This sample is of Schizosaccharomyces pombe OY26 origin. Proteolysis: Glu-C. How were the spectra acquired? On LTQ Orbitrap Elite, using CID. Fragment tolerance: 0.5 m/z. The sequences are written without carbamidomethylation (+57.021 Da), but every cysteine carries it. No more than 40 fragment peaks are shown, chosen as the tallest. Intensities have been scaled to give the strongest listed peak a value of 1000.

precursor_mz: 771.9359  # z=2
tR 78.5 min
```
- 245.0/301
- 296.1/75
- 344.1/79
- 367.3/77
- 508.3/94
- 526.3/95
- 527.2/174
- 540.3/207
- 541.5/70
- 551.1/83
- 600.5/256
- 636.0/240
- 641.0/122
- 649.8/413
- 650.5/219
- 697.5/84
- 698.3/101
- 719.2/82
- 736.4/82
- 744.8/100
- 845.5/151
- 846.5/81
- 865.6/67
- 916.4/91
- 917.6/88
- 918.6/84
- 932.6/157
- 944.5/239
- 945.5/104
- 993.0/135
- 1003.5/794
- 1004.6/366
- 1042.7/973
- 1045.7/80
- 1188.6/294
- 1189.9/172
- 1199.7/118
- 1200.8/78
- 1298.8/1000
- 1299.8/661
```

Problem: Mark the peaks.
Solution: y2 +PE (245.0), y3 +V (344.1), y5 +PV (540.3), y11 (1188.6), b7 (736.4), b10 +PAV (1003.5), b11^2+ +P (551.1), b12 +V (1199.7), b12^2+ (600.5), b13 +V (1298.8), b13^2+ (649.8), y5 isotope (541.5), b10 isotope (1004.6), b12 isotope (1200.8), b13 isotope (1299.8)

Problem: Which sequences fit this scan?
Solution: {"APSVPQRPAVPVVPE": "near certain, 98%"}